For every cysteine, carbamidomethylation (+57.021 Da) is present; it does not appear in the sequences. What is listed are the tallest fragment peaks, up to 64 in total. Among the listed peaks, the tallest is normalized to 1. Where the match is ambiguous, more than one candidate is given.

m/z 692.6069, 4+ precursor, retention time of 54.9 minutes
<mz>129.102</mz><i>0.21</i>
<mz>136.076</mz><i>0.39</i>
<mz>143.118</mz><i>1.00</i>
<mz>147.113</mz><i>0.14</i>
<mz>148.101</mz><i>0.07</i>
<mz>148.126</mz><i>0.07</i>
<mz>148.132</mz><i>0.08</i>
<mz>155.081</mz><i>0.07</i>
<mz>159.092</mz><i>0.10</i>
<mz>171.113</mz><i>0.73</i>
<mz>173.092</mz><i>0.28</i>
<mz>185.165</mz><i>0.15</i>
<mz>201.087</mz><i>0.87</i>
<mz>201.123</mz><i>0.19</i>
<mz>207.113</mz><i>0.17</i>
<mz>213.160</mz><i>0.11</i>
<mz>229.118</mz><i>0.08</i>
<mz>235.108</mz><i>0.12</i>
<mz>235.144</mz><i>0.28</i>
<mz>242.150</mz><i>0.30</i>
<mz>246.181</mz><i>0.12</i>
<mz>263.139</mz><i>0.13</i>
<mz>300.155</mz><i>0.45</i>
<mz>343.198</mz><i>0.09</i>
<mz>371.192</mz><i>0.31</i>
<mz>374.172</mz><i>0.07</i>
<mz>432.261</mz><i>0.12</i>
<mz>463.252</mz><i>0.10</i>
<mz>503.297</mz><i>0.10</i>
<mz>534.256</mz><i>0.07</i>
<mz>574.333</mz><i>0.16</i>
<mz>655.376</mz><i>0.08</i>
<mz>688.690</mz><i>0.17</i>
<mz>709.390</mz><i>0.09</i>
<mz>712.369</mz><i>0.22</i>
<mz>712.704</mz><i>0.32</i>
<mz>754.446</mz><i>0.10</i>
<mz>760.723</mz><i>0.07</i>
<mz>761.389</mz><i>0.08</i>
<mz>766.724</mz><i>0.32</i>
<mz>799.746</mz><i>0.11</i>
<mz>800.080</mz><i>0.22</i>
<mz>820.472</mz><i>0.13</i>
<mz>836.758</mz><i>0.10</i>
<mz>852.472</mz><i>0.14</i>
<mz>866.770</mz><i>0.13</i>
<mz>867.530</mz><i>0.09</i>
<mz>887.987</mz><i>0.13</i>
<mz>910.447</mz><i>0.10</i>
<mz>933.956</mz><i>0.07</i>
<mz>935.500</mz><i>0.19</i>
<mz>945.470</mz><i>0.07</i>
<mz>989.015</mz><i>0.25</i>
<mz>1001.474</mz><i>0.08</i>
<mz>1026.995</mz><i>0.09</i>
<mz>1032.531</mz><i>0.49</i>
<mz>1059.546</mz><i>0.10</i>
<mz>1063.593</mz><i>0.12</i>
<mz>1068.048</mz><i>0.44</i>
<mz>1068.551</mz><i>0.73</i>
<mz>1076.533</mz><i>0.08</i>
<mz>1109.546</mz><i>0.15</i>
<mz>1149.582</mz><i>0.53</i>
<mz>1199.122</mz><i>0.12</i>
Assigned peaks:
a2: 143.118
internal AE: 201.087
b2: 171.113
y19++ isotope: 1068.551
y20++: 1149.582
y18++: 1032.531
internal VAE: 300.155
y19++: 1068.048
Y immonium: 136.076
y19+++ isotope: 712.704
y20+++: 766.724
b4: 371.192
b3: 242.150
internal AE-CO: 173.092
internal VY-CO: 235.144
y17++: 989.015
y19+++: 712.369
y21+++ isotope: 800.080
y1-H2O: 129.102
internal EV-CO: 201.123
y8: 935.500
y18+++: 688.690
internal YA-CO: 207.113
y5: 574.333
y14++: 852.472
y1: 147.113
y7: 820.472
internal VY: 263.139
y15++: 887.987
y3: 432.261
y2: 246.181
y21++: 1199.122
y9: 1063.593
internal YA: 235.108
y21+++: 799.746
y19-NH3++: 1059.546
W immonium: 159.092
y4: 503.297
a4: 343.198
internal EV: 229.118
What it could be:
1. AVAEVYASSDAHEKFVKDFVAAWVK 99%
Molecular formula: C129H191N31O37
Monoisotopic mass: 2766.4017 Da
Precursor mass error: -1.2 ppm
Intensity explained: 84%
Bonds covered: 17 of 24
Protein: Catalase-peroxidase 1 (katG1, Q7A978)
Location: 692-716
Measured neutral mass: 2766.398 Da
Residues whose order the peaks leave open: A1-V2, S9-D10, H12-V16, F19-V20

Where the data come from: The material is from Escherichia coli. Sample conditions: material: Fanconi anaemia monoubiquitin ligase complex; extract: SCX fractionation; fraction: SCX 25 to 28. The protein sample was treated with trypsin for digestion. Source instrument: Q Exactive.